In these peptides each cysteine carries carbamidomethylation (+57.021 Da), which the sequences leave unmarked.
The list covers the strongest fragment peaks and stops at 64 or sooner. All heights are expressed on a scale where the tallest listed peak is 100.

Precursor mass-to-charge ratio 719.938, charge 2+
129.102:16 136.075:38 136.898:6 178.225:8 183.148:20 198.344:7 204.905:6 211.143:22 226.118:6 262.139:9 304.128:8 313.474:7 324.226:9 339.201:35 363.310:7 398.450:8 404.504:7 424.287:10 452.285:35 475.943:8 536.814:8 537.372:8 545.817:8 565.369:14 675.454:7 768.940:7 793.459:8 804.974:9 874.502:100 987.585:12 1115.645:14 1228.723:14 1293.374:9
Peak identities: y8 (874.502), y9 (987.585), y10 (1115.645), y11 (1228.723), b2 (211.143), b3 (324.226), b4 (452.285), b5 (565.369), b7 (793.459), y1-H2O (129.102), a2 (183.148), a4 (424.287), a5 (537.372), internal PLQ (339.201)
Best candidate: LPLQIPMITTALK
Assignment confidence: probable, 90%
Calculated monoisotopic mass: 1437.8629 Da
Backbone bonds with an ion: 5 of 12
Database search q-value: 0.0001
Source protein: Membrane protein (MSMEG_1944, A0QTS2)
Residues whose order the peaks leave open: L1-P2, P6-M7, I8-K13

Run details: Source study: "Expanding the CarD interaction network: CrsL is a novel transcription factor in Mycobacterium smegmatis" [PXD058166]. Organism of origin: Mycolicibacterium smegmatis. Conditions of this sample: material: cells; genotype: ApeB-FLAG; treatment: anhydrotetracycline induction; dose: 10 ng/mL anhydrotetracycline; time: stationary phase (24 h); medium: Middlebrook 7H9 with 0.2% glycerol and 0.05% Tween 80; extract: anti-FLAG immunoprecipitation eluate. Proteolysis: trypsin. Fragmentation: HCD; instrument: Orbitrap Fusion Lumos.